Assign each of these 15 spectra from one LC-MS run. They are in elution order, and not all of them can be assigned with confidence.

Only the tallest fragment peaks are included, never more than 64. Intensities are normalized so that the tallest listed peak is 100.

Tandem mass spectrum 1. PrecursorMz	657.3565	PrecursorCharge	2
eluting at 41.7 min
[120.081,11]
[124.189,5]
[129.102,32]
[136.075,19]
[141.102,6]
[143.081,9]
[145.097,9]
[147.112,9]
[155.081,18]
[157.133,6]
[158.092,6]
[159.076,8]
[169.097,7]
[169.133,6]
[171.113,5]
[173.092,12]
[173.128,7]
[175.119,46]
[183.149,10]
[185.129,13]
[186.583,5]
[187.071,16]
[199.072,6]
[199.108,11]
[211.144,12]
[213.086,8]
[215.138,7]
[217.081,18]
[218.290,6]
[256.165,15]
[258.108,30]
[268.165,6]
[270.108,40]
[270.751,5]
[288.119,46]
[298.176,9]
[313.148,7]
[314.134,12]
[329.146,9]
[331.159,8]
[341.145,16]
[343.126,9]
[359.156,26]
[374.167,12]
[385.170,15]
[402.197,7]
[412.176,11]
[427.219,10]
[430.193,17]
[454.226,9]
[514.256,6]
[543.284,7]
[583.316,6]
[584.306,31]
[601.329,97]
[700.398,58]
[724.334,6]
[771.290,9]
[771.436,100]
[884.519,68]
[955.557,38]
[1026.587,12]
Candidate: ATDAALAVPLSER
Assignment confidence: firm
Modifications: none
Formula: C56H96N16O20
Cleavages seen: 8 of 12
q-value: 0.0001
Fragment matches:
175.119	y1
601.329	y5
700.398	y6
771.436	y7
884.519	y8
955.557	y9
1026.587	y10
173.092	b2
288.119	b3
359.156	b4
430.193	b5
158.092	y1-17
374.167	y3-17
583.316	y5-18
584.306	y5-17
155.081	b2-18
270.108	b3-18
341.145	b4-18
145.097	a2
331.159	a4
402.197	a5
143.081	int AA
157.133	int AL-28
159.076	int DA-28
171.113	int AV
183.149	int PL-28
185.129	int AL
187.071	int DA
199.072	int TD-18
211.144	int PL
217.081	int TD
256.165	int AAL
258.108	int DAA
268.165	int AVP
298.176	int PLS
427.219	int PLSE

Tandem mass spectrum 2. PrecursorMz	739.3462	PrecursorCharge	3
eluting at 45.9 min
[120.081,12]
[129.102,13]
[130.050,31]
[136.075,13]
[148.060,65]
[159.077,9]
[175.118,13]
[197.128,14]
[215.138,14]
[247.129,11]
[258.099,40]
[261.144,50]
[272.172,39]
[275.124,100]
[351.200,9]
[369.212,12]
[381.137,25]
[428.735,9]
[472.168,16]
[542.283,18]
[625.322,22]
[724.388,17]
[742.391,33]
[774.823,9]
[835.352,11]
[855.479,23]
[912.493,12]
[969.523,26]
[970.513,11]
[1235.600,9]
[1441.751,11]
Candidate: HHPAVTVIGGPSGDDGGNSAEIE
Assignment confidence: good
Modifications: none
Formula: C92H142N28O36
Cleavages seen: 8 of 22
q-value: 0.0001
Fragment matches:
148.060	y1
261.144	y2
275.124	b2
542.283	b5
742.391	b7
855.479	b8
912.493	b9
969.523	b10
130.050	y1-18
625.322	b6-18
724.388	b7-18
247.129	a2
159.077	int SA
369.212	int PAVT
472.168	int PSGDD

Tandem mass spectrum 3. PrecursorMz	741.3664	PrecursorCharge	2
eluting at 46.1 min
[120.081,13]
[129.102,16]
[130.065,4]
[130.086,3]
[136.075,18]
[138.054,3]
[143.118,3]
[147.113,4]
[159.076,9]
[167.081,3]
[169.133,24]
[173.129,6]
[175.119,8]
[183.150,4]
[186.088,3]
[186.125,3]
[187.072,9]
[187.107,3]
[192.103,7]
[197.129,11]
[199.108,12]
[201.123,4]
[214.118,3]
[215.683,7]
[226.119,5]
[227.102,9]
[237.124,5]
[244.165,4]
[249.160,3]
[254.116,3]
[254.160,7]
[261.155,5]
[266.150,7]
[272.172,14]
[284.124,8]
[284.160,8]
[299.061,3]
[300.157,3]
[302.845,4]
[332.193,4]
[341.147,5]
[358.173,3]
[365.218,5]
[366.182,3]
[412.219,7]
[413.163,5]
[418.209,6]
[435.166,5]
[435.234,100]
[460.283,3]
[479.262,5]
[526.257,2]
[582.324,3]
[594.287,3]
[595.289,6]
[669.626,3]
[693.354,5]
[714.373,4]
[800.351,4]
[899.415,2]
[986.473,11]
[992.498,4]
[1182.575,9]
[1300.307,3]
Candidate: DAIPVSVSYDPRY
Assignment confidence: firm
Modifications: none
Formula: C67H100N16O22
Cleavages seen: 6 of 12
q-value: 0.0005
Fragment matches:
435.234	y3
800.351	y6
899.415	y7
986.473	y8
1182.575	y10
187.072	b2
300.157	b3
418.209	y3-17
159.076	a2
266.150	int PVS-18
284.160	int PVS
136.075	Y immonium

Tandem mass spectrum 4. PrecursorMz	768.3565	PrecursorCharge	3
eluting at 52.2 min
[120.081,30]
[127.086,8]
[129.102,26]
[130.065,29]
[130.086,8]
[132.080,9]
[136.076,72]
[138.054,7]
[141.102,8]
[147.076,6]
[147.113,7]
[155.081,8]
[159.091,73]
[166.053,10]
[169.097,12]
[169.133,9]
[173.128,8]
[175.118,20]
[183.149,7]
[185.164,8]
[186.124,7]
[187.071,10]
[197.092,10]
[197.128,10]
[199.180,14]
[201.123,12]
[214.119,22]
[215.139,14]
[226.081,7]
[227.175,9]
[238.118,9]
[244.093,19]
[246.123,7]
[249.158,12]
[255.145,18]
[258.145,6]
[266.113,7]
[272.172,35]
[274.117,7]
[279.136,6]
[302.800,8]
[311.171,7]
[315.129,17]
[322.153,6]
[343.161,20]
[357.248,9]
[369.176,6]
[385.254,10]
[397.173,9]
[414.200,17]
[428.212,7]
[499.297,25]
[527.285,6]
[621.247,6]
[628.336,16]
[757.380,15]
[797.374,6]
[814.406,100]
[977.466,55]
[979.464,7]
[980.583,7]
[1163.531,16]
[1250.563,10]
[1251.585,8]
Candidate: VNEALGDEGPASWYGEENLPR
Assignment confidence: firm
Modifications: none
Formula: C100H147N27O36
Cleavages seen: 14 of 20
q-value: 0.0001
Fragment matches:
175.118	y1
272.172	y2
385.254	y3
499.297	y4
628.336	y5
757.380	y6
814.406	y7
977.466	y8
1163.531	y9
1250.563	y10
214.119	b2
343.161	b3
414.200	b4
527.285	b5
255.145	y2-17
797.374	y7-17
197.092	b2-17
397.173	b4-17
186.124	a2
127.086	int GP-28
141.102	int PA-28
155.081	int GP
169.097	int PA
187.071	int EG
226.081	int NE-18
244.093	int NE
246.123	int SW-28
274.117	int SW
315.129	int NEA
428.212	int NEAL
136.076	Y immonium
159.091	W immonium

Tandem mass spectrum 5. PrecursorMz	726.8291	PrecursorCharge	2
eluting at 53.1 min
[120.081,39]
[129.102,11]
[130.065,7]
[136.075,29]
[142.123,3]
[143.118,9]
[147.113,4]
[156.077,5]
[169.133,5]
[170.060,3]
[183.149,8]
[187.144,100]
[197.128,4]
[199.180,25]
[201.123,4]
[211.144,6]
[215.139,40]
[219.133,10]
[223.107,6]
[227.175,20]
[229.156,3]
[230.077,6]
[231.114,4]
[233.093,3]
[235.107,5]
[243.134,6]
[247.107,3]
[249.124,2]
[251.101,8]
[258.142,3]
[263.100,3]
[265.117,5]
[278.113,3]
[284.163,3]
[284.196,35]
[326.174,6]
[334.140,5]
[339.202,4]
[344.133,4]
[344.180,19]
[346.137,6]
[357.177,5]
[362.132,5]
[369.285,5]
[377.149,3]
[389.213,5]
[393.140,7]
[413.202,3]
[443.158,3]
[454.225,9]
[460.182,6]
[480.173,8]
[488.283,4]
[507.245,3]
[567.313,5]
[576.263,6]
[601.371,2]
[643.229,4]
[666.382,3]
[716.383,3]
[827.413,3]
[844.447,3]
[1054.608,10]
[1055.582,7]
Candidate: TLEYSYNDFTIS
Assignment confidence: tentative
Fragment matches:
219.133	y2
215.139	b2
344.180	b3
507.245	b4
201.123	y2-18
197.128	b2-18
326.174	b3-18
576.263	b5-18
187.144	a2
223.107	int YS-28
230.077	int ND
231.114	int FT-18
233.093	int YS-18
235.107	int DF-28
243.134	int LE
249.124	int FT
251.101	int YS
263.100	int DF
278.113	int YN
377.149	int NDF
393.140	int YND
480.173	int SYND
120.081	F immonium
136.075	Y immonium

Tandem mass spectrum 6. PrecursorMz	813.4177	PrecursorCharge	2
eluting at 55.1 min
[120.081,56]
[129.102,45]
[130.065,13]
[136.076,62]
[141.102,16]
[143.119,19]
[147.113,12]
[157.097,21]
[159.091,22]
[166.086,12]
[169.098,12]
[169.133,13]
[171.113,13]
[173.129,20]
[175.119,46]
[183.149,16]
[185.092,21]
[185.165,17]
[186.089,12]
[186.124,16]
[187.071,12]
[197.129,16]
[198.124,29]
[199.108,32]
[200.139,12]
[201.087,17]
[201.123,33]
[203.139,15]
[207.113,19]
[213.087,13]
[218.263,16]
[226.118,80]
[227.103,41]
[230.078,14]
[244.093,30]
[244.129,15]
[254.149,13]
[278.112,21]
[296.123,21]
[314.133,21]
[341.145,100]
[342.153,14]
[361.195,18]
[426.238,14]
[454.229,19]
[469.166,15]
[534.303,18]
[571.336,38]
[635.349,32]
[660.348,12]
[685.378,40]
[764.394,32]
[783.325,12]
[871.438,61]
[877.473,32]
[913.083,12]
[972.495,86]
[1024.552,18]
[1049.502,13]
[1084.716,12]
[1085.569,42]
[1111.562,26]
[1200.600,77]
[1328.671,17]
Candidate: LSPQDLTGENPLWR
Assignment confidence: firm
Modifications: none
Formula: C72H112N20O23
Cleavages seen: 10 of 13
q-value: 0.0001
Fragment matches:
175.119	y1
361.195	y2
571.336	y4
685.378	y5
871.438	y7
972.495	y8
1085.569	y9
1200.600	y10
1328.671	y11
201.123	b2
426.238	b4
173.129	a2
341.145	int PQD
454.229	int PQDL
159.091	W immonium

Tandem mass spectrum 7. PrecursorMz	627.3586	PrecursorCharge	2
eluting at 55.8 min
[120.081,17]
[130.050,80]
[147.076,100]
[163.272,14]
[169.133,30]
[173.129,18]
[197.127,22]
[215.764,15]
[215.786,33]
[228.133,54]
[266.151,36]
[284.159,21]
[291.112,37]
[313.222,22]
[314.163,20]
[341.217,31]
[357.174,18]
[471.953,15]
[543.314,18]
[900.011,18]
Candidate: GGLLIEQPVSIQ
Assignment confidence: tentative
Lower-ranked matches: GGLIIEQPVSIQ [tentative]
The sequence fits with Ile and with Leu.
Fragment matches (first sequence):
147.076	y1
543.314	y5
228.133	b3
341.217	b4
130.050	y1-17
313.222	a4
169.133	int PV-28
197.127	int PV
266.151	int PVS-18
284.159	int PVS

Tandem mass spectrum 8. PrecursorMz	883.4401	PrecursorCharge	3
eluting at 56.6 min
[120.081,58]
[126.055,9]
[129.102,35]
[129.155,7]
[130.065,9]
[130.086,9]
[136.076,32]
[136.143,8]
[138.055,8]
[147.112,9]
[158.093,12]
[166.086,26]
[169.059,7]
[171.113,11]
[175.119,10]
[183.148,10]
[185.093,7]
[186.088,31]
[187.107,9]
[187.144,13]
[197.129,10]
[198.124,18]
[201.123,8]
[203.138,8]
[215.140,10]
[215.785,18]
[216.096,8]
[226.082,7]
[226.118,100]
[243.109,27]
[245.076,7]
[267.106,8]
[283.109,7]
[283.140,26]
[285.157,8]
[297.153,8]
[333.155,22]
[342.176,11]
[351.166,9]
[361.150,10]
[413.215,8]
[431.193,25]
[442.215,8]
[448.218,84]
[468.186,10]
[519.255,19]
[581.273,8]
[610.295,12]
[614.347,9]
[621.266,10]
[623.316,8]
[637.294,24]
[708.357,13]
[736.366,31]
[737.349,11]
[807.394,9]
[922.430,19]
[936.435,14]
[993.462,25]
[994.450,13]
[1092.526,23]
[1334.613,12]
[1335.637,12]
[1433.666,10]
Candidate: GVDVEHVADAVNAGVLGNANQVAPQGF
Assignment confidence: good
Modifications: none
Formula: C114H178N34O39
Cleavages seen: 11 of 26
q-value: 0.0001
Fragment matches:
166.086	y1
351.166	y3
448.218	y4
519.255	y5
637.294	b6
736.366	b7
807.394	b8
922.430	b9
993.462	b10
1092.526	b11
1334.613	b14
333.155	y3-18
431.193	y4-17
708.357	b15-18(2+)
129.102	a2
243.109	int NAG
283.140	int PQG
285.157	int AVN
297.153	int APQ
342.176	int NQV
413.215	int ANQV
120.081	F immonium

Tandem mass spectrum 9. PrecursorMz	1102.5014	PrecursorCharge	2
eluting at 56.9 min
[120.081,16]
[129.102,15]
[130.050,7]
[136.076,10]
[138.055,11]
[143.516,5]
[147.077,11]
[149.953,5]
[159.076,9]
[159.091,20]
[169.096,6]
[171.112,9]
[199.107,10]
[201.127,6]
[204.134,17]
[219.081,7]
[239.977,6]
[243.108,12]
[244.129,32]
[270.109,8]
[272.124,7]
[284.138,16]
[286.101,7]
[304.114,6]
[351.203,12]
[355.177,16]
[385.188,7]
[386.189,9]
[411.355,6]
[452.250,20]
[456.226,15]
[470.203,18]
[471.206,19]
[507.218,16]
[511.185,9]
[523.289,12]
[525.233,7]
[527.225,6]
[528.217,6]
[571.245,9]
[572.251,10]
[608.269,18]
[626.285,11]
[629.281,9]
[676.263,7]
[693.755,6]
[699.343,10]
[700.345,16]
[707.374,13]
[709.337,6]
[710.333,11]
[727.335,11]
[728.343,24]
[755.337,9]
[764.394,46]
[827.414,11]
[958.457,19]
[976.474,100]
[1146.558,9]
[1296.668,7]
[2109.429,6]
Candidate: STDAGNFAM[Oxidation]FGIPDGPSATFGK
Assignment confidence: good
Modifications: oxidation on M9
Formula: C97H142N24O33S
Cleavages seen: 8 of 21
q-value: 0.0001
Fragment matches:
204.134	y2
351.203	y3
452.250	y4
523.289	y5
707.374	y7
764.394	y8
976.474	y10
304.114	b3
129.102	y1-18
958.457	y10-18
286.101	b3-18
676.263	b7-17
243.108	int AGN
270.109	int PDG
525.233	int PDGPSA
120.081	F immonium

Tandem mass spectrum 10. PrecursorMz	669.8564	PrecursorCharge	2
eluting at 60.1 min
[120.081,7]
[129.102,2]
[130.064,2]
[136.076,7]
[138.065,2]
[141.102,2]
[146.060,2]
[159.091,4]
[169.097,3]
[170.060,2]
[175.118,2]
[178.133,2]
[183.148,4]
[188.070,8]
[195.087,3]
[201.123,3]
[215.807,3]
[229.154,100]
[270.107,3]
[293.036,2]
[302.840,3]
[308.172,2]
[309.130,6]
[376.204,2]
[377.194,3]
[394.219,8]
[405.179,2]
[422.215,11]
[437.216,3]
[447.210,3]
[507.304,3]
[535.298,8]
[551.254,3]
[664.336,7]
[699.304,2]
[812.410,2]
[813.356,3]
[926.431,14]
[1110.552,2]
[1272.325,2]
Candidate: INGHLEFDLAPL
Assignment confidence: fair
Fragment matches:
229.154	y2
422.215	b4
535.298	b5
664.336	b6
926.431	b8
1110.552	b10
394.219	a4
507.304	a5
141.102	int AP-28
169.097	int AP
195.087	int GH
308.172	int GHL
309.130	int NGH
437.216	int GHLE
120.081	F immonium

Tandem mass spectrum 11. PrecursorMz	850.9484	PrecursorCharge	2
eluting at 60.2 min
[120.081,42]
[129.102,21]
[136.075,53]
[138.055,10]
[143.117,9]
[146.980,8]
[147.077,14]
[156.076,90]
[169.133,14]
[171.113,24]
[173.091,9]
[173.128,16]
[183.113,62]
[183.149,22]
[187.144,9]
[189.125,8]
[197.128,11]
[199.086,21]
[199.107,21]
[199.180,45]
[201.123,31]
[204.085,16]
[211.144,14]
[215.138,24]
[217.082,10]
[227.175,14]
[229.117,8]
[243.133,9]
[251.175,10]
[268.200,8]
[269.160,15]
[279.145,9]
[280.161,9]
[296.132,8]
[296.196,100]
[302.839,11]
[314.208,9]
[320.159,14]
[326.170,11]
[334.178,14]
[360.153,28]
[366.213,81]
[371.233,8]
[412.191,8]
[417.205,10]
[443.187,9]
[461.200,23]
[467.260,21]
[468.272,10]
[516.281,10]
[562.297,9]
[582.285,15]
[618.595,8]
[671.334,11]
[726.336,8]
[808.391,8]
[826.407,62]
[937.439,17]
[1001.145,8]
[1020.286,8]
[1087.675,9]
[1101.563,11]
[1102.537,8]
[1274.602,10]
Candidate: VTLIGYVEPFDTPLH
Assignment confidence: firm
Modifications: none
Formula: C81H121N17O23
Cleavages seen: 9 of 14
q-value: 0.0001
Fragment matches:
156.076	y1
269.160	y2
366.213	y3
467.260	y4
582.285	y5
826.407	y7
1274.602	y11
201.123	b2
314.208	b3
808.391	y7-18
937.439	y8-18
183.113	b2-18
296.196	b3-18
173.128	a2
143.117	int IG-28
171.113	int IG
183.149	int PL-28
187.144	int TL-28
197.128	int TL-18
199.107	int TP
199.180	int LI-28
211.144	int PL
215.138	int TL
217.082	int DT
227.175	int LI
229.117	int VE
320.159	int GYV
326.170	int VEP
334.178	int IGY
360.153	int PFD
461.200	int PFDT
671.334	int PFDTPL
120.081	F immonium
136.075	Y immonium

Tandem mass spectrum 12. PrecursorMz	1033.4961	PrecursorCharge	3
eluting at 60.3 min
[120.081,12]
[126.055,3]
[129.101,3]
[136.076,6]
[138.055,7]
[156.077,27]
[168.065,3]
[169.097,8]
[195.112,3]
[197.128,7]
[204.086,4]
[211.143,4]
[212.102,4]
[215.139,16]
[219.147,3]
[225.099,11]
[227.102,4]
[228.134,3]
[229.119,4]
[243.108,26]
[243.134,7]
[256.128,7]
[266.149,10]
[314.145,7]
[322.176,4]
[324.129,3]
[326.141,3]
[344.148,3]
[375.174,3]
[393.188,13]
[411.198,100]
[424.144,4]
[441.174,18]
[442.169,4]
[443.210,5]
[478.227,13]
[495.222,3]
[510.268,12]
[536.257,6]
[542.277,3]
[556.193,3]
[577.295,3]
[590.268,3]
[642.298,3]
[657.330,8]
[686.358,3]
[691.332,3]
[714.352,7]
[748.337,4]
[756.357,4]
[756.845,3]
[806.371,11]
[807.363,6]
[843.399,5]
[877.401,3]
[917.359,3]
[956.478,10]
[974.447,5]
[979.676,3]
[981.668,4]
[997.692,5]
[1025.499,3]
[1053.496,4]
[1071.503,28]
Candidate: ELPPAPDVHELDPNNDFVDDLVFVPASH
Assignment confidence: good
Modifications: none
Formula: C140H204N34O46
Cleavages seen: 9 of 27
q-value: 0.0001
Fragment matches:
156.077	y1
243.108	y2
314.145	y3
411.198	y4
510.268	y5
657.330	y6
243.134	b2
956.478	b9
877.401	b16(2+)
225.099	y2-18
393.188	y4-18
322.176	b3-18
215.139	a2
169.097	int PA
195.112	int PP
197.128	int VP
211.143	int LP
212.102	int PN
229.119	int LD
256.128	int PAS
266.149	int PPA
441.174	int DPNN
443.210	int VDDL
478.227	int PPAPD
495.222	int HELD
577.295	int PPAPDV
120.081	F immonium

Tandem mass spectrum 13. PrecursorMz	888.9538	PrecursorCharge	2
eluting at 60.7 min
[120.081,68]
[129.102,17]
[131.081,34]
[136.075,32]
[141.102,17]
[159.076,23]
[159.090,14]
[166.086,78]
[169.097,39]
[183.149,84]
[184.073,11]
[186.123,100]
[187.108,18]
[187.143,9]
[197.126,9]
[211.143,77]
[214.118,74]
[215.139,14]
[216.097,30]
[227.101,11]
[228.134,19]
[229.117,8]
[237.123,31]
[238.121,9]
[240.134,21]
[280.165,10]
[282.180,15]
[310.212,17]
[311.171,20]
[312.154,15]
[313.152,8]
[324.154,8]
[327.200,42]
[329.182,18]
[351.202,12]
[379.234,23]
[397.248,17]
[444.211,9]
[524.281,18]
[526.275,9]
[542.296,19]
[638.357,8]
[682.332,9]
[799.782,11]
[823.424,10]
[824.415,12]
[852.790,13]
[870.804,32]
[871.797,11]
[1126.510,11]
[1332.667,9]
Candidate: NVINTLDASSEPIVSAF
Assignment confidence: good
Modifications: none
Formula: C78H125N19O28
Cleavages seen: 6 of 16
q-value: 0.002
Fragment matches:
166.086	y1
237.123	y2
324.154	y3
214.118	b2
327.200	b3
542.296	b5
524.281	b5-18
638.357	b6-17
823.424	b8-18
824.415	b8-17
186.123	a2
310.212	int PIV
311.171	int INT-18
329.182	int INT
444.211	int NTLD
120.081	F immonium

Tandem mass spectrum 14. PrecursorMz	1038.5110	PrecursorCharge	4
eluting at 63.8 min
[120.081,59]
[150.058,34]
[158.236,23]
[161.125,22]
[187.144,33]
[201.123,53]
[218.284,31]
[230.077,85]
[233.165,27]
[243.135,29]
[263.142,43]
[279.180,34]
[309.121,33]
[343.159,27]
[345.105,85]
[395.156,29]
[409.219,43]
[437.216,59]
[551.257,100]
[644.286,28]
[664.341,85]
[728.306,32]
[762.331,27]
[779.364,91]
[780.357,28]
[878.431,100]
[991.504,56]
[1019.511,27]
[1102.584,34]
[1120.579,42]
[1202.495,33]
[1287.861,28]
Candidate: MGIPMNDN[Deamidated]IHAPTVPSGPTSGGVPRDLSKLTMVDLM[Oxidation]QEK
Assignment confidence: speculative
Lower-ranked matches: MGIPMN[Deamidated]DNIHAPTVPSGPTSGGVPRDLSKLTMVDLM[Oxidation]QEK [speculative]
Fragment matches (first sequence):
551.257	y4
664.341	y5
779.364	y6
878.431	y7
991.504	y37(4+)
644.286	b6
762.331	y6-17
345.105	int NDN[Deamidated]
437.216	int N[Deamidated]IHA

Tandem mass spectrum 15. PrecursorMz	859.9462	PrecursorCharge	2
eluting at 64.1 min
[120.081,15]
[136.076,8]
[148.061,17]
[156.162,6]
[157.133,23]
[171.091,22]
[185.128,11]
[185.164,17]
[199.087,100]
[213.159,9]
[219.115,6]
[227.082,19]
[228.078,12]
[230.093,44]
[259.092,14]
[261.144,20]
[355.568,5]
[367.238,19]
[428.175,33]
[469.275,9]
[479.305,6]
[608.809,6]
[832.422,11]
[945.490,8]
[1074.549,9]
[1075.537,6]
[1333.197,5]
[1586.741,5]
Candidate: VLAQYQEIEEALALE
Assignment confidence: good
Modifications: none
Formula: C77H123N17O27
Cleavages seen: 5 of 14
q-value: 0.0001
Fragment matches:
148.061	y1
261.144	y2
213.159	b2
832.422	b7
1074.549	b9
185.164	a2
136.076	Y immonium

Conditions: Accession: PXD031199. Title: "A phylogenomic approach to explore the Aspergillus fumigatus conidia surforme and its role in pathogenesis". Trypsin shaving of 1e9 conidia for 5 min at 37 C, filtered, acidified, dried; nanoLC (C18, 90 min gradient) on Q Exactive HF, Top15 DDA, positive mode. The sample: material: conidial surface peptides (trypsin shaving); medium: potato dextrose agar. Digested with trypsin. Acquisition was done on Q Exactive HF.